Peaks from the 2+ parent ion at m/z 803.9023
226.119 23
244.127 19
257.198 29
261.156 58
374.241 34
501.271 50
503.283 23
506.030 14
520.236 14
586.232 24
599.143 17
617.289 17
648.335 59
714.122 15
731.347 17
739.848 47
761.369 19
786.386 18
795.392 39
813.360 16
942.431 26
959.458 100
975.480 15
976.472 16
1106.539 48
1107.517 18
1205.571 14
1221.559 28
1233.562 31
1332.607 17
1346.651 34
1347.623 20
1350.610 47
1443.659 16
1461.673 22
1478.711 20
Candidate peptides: {"KKEDFPTEEELNK": 0.99}
Modifications: none | Monoisotopic mass: 1605.7886 Da | Precursor error: +0.9 ppm | Bond coverage: 10 of 12 | Neutral mass: 1605.790 Da | Stretches of unproven order: P6-T7, N12-K13
Peak assignments:
y2 +NK 261.156
y3 +L 374.241
y4 +E 503.283
y6 +EE 761.369
y9 +FPT 1106.539
y10 +D 1221.559
y11 +E 1350.610
y12 +K 1478.711
b2 +KK 257.198
b4 +ED 501.271
b5 +F 648.335
b8 +PTE 975.480
b10 +EE 1233.562
b10²⁺ 617.289
b11 +L 1346.651
y2-NH3 244.127
y11-H2O 1332.607
y12-NH3 1461.673
y12-NH3²⁺ 731.347
b12-NH3 1443.659
a10 1205.571
precursor-NH3²⁺ 795.392

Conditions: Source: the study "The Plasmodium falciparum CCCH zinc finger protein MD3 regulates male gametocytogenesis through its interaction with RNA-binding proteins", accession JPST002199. Conditions of this sample: organism: Plasmodium falciparum. Digestion enzyme: trypsin. These are HCD spectra.